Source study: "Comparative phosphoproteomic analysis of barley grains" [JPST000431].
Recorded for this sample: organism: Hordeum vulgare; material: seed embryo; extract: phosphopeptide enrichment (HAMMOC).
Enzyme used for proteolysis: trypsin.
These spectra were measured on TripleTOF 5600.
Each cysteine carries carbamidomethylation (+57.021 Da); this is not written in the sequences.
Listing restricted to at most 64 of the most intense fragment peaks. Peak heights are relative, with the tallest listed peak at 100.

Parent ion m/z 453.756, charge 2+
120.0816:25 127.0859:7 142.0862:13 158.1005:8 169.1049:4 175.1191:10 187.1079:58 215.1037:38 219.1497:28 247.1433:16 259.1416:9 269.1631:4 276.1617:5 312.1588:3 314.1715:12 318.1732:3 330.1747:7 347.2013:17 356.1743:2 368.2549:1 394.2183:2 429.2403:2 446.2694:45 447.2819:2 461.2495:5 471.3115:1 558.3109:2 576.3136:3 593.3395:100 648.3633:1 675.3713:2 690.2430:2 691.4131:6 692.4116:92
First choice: DVVSFLAR, probability 0.60; alternatively DVVFSLAR, probability 0.10
What each peak is, assuming the first: 120.0816 is imm. F, 175.1191 is y1+, 187.1079 is a2+, 215.1037 is b2+, 314.1715 is b3+, 576.3136 is y5-NH3+, 593.3395 is y5+, 692.4116 is y6+